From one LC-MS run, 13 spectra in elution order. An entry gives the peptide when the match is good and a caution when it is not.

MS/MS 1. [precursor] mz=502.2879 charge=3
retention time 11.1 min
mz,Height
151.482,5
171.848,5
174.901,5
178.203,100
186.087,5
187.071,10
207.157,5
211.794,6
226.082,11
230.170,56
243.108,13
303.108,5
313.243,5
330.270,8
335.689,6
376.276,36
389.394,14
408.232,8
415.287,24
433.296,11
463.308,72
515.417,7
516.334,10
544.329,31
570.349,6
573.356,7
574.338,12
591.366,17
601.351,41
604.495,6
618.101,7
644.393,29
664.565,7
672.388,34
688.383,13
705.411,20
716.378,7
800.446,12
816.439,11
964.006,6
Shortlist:
1. K(tmt)GEGAQNQSK(tmt) - very likely
PTMs: a TMT 6/10/11-plex tag on K1 and a TMT 6/10/11-plex tag on K10
Formula: C57[13C]8H111N17[15N]2O21
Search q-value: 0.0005
Precursor neutral mass: 1503.842 Da
Order taken from the database: K1-G2
Assigned peaks: 463.308 y2, 230.170 intact tag, 601.351 b4, 376.276 y1, 672.388 b5, 544.329 b3, 644.393 a5, 415.287 b2, 705.411 y4, 591.366 y3, 688.383 y4-17, 243.108 int(QN), 574.338 y3-17, 800.446 b6, 816.439 y5-17, 187.071 int(GE), 516.334 a3, 330.270 a1, 408.232 y5-18^2, 573.356 y3-18

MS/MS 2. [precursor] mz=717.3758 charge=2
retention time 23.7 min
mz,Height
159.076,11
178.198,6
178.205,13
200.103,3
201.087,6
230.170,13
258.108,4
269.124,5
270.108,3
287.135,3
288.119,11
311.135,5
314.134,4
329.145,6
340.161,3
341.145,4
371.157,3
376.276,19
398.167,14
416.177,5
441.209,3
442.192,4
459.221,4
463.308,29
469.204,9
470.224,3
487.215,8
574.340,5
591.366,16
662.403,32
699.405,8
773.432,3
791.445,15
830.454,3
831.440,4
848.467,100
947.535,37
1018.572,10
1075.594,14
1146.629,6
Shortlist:
1. SAEAGAVGEAQSK(tmt) - near certain
PTMs: a TMT 6/10/11-plex tag on K13
Formula: C56[13C]4H101N16[15N]O23
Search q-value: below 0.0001
Precursor neutral mass: 1432.737 Da
Order taken from the database: S1-A2
Assigned peaks: 848.467 y6, 947.535 y7, 662.403 y4, 463.308 y2, 376.276 y1, 591.366 y3, 791.445 y5, 398.167 b5-18, 1075.594 y9, 230.170 intact tag, 288.119 b3, 159.076 b2, 1018.572 y8, 469.204 b6-18, 487.215 b6, 1146.629 y10, 201.087 int(AE), 329.145 int(EAQ), 574.340 y3-17, 311.135 int(EAQ-18), 269.124 int(AQS-18), 416.177 b5, 341.145 b4-18, 831.440 y6-17, 258.108 int(EAG), 459.221 a6, 830.454 y6-18, 200.103 int(AQ), 270.108 b3-18, 773.432 y5-18, 287.135 int(AQS)

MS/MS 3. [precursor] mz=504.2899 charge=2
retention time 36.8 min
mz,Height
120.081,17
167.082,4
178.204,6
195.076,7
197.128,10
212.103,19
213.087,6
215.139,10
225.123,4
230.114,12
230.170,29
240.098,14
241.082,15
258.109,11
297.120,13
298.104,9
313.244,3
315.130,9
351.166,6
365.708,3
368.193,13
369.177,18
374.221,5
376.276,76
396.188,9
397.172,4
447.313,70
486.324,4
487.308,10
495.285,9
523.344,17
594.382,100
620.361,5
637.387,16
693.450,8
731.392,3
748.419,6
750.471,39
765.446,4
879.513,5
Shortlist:
1. QEGVFAK(tmt) - near certain
PTMs: a TMT 6/10/11-plex tag on K7
Formula: C43[13C]4H75N10[15N]O13
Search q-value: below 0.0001
Precursor neutral mass: 1006.565 Da
Order taken from the database: none
Assigned peaks: 594.382 y3, 376.276 y1, 447.313 y2, 750.471 y5, 230.170 intact tag, 120.081 F immonium, 241.082 b2-17, 240.098 b2-18, 297.120 b3-18, 230.114 a2, 258.109 b2, 396.188 b4-18, 315.130 b3, 495.285 prec-18^2, 298.104 b3-17, 693.450 y4, 879.513 y6, 397.172 b4-17

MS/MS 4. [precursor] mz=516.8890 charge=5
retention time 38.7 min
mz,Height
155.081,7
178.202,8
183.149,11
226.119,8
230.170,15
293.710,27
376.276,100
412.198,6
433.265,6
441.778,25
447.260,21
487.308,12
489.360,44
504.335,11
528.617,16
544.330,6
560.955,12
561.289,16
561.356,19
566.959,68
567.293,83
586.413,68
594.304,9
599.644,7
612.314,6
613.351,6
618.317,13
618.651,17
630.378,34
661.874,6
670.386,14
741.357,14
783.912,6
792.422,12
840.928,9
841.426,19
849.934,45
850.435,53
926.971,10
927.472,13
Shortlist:
1. RRK(tmt)PDQTLDEDDPGAAPLK(tmt) - very likely
PTMs: a TMT 6/10/11-plex tag on K3 and a TMT 6/10/11-plex tag on K19
Formula: C105[13C]8H188N30[15N]2O36
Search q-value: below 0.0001
Precursor neutral mass: 2579.409 Da
Order taken from the database: R1-D5, Q6-D9, E10-D11, P13-G14
Assigned peaks: 376.276 y1, 567.293 b12^3 isotope, 566.959 b12^3, 586.413 y3, 850.435 b12^2 isotope, 849.934 b12^2, 489.360 y2, 293.710 y3^2, 441.778 b5^2, 447.260 b9^3, 841.426 b12-17^2, 618.651 b14^3 isotope, 528.617 b11^3, 230.170 intact tag, 670.386 b9^2, 618.317 b14^3, 927.472 b14^2 isotope, 792.422 b11^2, 926.971 b14^2, 840.928 b12-18^2, 226.119 int(PGA), 155.081 int(PG), 661.874 b9-17^2, 783.912 b11-17^2, 433.265 b5-17^2

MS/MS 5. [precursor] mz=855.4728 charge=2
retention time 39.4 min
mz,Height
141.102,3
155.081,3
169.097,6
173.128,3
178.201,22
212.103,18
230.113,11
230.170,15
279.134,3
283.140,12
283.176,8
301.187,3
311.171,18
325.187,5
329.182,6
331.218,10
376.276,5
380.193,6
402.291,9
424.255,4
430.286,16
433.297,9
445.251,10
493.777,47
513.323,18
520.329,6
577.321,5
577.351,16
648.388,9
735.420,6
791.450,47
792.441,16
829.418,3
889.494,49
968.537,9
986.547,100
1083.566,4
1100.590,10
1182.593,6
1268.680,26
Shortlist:
1. GATVLPANPPGSAGSGK(tmt) - near certain
PTMs: a TMT 6/10/11-plex tag on K17
Formula: C71[13C]4H125N20[15N]O24
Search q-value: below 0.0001
Precursor neutral mass: 1708.931 Da
Order taken from the database: G1-A2, P6-A7
Assigned peaks: 986.547 y9, 889.494 y8, 791.450 y15^2, 493.777 y9^2, 1268.680 y12, 212.103 b3-18, 311.171 b4-18, 577.351 y4, 792.441 y7, 230.170 intact tag, 283.140 int(PAN), 230.113 b3, 445.251 y8^2, 1100.590 y10, 648.388 y5, 968.537 y9-18, 433.297 y2, 169.097 int(PA), 735.420 y6, 520.329 y3, 329.182 b4, 380.193 int(PANP), 376.276 y1, 1083.566 y10-17, 424.255 b5-18, 141.102 int(PA-28), 155.081 int(PG), 301.187 a4

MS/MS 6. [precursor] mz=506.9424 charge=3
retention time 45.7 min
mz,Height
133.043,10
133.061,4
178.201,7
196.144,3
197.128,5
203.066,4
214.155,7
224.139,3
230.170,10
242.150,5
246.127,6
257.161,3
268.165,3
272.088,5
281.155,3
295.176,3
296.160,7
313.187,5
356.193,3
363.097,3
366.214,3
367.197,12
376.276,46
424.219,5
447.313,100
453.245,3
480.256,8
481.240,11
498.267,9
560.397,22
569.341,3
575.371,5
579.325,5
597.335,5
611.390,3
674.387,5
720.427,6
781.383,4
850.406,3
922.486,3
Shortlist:
1. QLAAGGVSDC(cam)LAK(tmt) - near certain
PTMs: carbamidomethylation on C10 and a TMT 6/10/11-plex tag on K13
Formula: C61[13C]4H112N17[15N]O21S
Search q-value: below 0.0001
Precursor neutral mass: 1517.805 Da
Order taken from the database: Q1-L2, A4-G6, S8-D9
Assigned peaks: 447.313 y2, 376.276 y1, 560.397 y3, 367.197 b4-17, 481.240 b6-17, 230.170 intact tag, 133.043 C(cam) immonium, 498.267 b6, 480.256 b6-18, 296.160 b3-17, 214.155 a2, 720.427 y4, 424.219 b5-17, 597.335 b7, 242.150 b2, 313.187 b3, 579.325 b7-18, 781.383 b9-18, 203.066 int(SD), 363.097 int(SDC(cam)), 224.139 b2-18, 295.176 b3-18, 569.341 a7, 366.214 b4-18, 922.486 y6

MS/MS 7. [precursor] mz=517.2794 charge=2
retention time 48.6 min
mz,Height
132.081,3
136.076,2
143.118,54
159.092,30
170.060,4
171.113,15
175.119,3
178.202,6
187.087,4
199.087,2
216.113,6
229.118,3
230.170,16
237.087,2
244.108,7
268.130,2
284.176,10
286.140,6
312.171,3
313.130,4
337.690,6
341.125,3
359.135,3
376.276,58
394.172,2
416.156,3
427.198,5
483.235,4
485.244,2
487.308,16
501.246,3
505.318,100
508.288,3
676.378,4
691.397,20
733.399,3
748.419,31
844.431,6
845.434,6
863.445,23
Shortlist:
1. GLDGWEK(tmt) - near certain
PTMs: a TMT 6/10/11-plex tag on K7
Formula: C44[13C]4H73N10[15N]O14
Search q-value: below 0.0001
Precursor neutral mass: 1032.544 Da
Order taken from the database: G1-L2
Assigned peaks: 505.318 y2, 376.276 y1, 143.118 a2, 748.419 y4, 159.092 W immonium, 863.445 y5, 691.397 y3, 487.308 y2-18, 230.170 intact tag, 171.113 b2, 244.108 int(GW), 216.113 int(GW-28), 845.434 y5-18, 286.140 b3, 359.135 int(DGW), 229.118 int(LD), 268.130 b3-18

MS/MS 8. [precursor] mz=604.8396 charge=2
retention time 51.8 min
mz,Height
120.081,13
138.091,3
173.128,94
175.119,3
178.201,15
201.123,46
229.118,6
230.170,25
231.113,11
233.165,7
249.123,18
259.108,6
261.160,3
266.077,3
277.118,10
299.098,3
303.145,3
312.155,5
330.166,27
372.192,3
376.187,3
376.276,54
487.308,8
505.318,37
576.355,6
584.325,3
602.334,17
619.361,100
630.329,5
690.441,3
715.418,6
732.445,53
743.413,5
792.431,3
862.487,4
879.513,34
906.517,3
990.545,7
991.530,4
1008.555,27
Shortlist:
1. TVEFLNEK(tmt) - near certain
PTMs: a TMT 6/10/11-plex tag on K8
Formula: C52[13C]4H90N11[15N]O17
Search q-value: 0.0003
Precursor neutral mass: 1207.665 Da
Order taken from the database: T1-V2
Assigned peaks: 619.361 y3, 173.128 a2, 376.276 y1, 732.445 y4, 201.123 b2, 505.318 y2, 879.513 y5, 1008.555 y6, 330.166 b3, 230.170 intact tag, 249.123 int(EF-28), 602.334 y3-17, 120.081 F immonium, 277.118 int(EF), 487.308 y2-18, 233.165 int(FL-28), 990.545 y6-18, 715.418 y4-17, 229.118 int(VE), 259.108 int(EF-18), 312.155 b3-18, 991.530 y6-17, 862.487 y5-17, 376.187 int(VEF), 261.160 int(FL)

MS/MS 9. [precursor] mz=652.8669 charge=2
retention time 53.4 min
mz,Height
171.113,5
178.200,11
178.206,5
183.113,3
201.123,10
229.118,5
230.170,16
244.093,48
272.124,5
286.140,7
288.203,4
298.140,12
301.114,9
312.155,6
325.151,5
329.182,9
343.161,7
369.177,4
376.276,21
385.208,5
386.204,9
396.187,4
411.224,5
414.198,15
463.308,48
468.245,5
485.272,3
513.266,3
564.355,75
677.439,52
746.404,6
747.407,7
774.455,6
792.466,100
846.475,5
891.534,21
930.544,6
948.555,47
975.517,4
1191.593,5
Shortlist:
1. AGDLGVDLTSK(tmt) - near certain
PTMs: a TMT 6/10/11-plex tag on K11
Formula: C53[13C]4H98N13[15N]O20
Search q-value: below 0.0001
Precursor neutral mass: 1303.719 Da
Order taken from the database: A1-D3
Assigned peaks: 792.466 y5, 564.355 y3, 677.439 y4, 463.308 y2, 244.093 b3, 948.555 y7, 891.534 y6, 376.276 y1, 230.170 intact tag, 414.198 b5, 201.123 int(DL-28), 386.204 a5, 343.161 int(GDLG), 286.140 int(GDL), 774.455 y5-18, 930.544 y7-18, 272.124 int(GVD), 229.118 int(DL), 385.208 int(DLGV), 171.113 int(LG), 396.187 b5-18, 513.266 b6, 485.272 a6

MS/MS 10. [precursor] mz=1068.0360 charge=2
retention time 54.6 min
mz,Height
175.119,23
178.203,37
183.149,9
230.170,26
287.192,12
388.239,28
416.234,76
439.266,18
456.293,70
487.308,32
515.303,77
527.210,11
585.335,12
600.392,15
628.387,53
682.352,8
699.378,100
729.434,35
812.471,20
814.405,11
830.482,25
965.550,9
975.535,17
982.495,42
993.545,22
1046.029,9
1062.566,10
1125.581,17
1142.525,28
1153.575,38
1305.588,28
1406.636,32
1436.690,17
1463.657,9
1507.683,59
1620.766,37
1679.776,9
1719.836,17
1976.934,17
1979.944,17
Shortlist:
1. (tmt)-GEVITTYC(cam)PAN(deam)NEPIAR - near certain
PTMs: a TMT 6/10/11-plex tag on the N-terminus, carbamidomethylation on C8 and deamidation on N11
Formula: C89[13C]4H148N23[15N]O31S
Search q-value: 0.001
Precursor neutral mass: 2134.057 Da
Order taken from the database: P9-A10, P14-A16
Assigned peaks: 699.378 y6, 515.303 b3, 416.234 b2, 456.293 y4, 1507.683 y13, 628.387 b4, 982.495 y9, 1153.575 b8, 1620.766 y14, 729.434 b5, 1406.636 y12, 487.308 a3, 1305.588 y11, 388.239 a2, 1142.525 y10, 230.170 intact tag, 830.482 b6, 175.119 y1, 993.545 b7, 812.471 b6-18, 439.266 y4-17, 975.535 b7-18, 1719.836 y15, 1436.690 b11, 1125.581 a8, 600.392 a4, 287.192 b1, 585.335 y5, 814.405 y7, 527.210 int(PAN(deam)NE), 1679.776 b13, 965.550 a7, 682.352 y6-17

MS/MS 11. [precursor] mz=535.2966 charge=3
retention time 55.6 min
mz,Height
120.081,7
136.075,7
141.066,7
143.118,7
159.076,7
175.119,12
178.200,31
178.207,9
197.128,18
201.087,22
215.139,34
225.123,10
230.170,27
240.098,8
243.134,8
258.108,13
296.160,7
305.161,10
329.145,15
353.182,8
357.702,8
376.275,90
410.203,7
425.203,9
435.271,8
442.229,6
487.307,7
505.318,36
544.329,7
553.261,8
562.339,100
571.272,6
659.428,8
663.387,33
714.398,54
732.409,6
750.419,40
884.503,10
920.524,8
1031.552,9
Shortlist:
1. ELAEQLGLSTGEK(tmt) - near certain
PTMs: a TMT 6/10/11-plex tag on K13
Formula: C66[13C]4H119N16[15N]O25
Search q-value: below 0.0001
Precursor neutral mass: 1602.868 Da
Order taken from the database: E1-L2, A3-Q5, G7-L8
Assigned peaks: 562.339 y3, 376.275 y1, 750.419 y5, 505.318 y2, 215.139 a2, 663.387 y4, 230.170 intact tag, 201.087 int(AE), 329.145 int(AEQ), 258.108 int(EQ), 225.123 b2-18, 425.203 b4-18, 553.261 b5-18, 920.524 y7, 240.098 int(EQ-18), 243.134 b2, 141.066 int(TG-18), 487.307 y2-18, 296.160 b3-18, 544.329 y3-18, 159.076 int(TG), 571.272 b5, 732.409 y5-18, 442.229 int(LAEQ)

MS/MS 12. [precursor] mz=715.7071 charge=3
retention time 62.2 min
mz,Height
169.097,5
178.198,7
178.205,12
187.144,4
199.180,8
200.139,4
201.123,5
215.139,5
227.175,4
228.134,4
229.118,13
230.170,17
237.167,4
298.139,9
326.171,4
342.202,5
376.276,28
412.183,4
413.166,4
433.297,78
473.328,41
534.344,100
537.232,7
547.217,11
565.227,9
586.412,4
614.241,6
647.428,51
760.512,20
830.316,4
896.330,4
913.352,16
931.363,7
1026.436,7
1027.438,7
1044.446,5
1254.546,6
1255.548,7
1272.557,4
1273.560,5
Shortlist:
1. NLENTIQETNEC(cam)LLPK(tmt) - likely
Precursor neutral mass: 2144.099 Da
Assigned peaks: 473.328 y2, 376.276 y1, 230.170 intact tag, 586.412 y3, 237.167 y2^2, 200.139 a2, 228.134 b2

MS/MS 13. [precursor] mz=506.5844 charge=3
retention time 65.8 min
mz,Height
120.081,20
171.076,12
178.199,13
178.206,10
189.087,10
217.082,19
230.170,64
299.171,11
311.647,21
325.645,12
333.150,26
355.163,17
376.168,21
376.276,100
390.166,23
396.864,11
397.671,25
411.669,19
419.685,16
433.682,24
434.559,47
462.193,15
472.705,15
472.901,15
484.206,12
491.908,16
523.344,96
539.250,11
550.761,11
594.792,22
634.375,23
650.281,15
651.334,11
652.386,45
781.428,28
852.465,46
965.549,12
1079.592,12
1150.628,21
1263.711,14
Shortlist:
1. (tmt)-VYGTTDDLC(cam)SR via the M+2 peak - long shot
Precursor neutral mass: 1516.731 Da (M+2 peak)
Assigned peaks: 230.170 intact tag, 433.682 y7^2, 650.281 y5, 325.645 y5^2, 484.206 y8^2

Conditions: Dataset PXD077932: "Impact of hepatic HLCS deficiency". The sample is from Mus musculus. Peptides were generated by digestion with trypsin. The spectra come from Orbitrap Fusion Lumos, and fragmentation was by HCD.